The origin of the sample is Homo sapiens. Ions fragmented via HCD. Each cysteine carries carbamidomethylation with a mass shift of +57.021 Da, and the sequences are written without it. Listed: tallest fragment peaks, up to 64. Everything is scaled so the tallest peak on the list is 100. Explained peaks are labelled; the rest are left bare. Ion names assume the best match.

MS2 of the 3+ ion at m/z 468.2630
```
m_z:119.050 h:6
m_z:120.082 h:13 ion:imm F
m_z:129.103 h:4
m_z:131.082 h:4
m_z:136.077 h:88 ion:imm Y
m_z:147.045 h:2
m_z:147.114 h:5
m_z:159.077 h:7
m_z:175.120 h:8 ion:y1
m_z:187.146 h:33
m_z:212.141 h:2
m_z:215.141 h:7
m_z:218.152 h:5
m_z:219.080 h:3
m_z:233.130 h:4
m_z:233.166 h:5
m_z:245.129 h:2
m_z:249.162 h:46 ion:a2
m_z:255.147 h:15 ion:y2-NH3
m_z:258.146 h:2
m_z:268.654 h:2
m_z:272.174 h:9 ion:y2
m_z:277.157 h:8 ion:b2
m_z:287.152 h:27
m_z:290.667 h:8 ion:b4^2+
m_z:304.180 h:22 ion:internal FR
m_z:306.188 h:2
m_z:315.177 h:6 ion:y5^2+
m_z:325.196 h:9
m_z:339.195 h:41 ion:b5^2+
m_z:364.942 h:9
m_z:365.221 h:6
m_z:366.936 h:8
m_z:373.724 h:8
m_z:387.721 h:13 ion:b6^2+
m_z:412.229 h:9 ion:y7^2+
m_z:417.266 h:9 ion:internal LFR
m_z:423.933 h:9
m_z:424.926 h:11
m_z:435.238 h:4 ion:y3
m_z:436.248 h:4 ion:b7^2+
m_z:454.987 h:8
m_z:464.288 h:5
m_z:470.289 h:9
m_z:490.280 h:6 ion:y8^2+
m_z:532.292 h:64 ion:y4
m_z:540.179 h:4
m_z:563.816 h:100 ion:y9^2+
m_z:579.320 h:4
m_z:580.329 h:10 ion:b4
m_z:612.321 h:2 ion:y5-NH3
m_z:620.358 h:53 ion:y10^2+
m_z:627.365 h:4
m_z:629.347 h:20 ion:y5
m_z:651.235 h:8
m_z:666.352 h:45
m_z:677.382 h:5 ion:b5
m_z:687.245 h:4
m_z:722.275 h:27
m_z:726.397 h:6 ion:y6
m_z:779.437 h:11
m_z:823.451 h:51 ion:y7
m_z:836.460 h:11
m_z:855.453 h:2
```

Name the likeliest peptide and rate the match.
YLFRPPPPYPR
Reliability: 0.99

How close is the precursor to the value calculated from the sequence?
Theoretical m/z = 468.2592, thus error = +8.1 ppm.

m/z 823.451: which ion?
The ion observed at m/z 823.451 is y7. It represents the last 7 residues (PPPPYPR), charge 1+.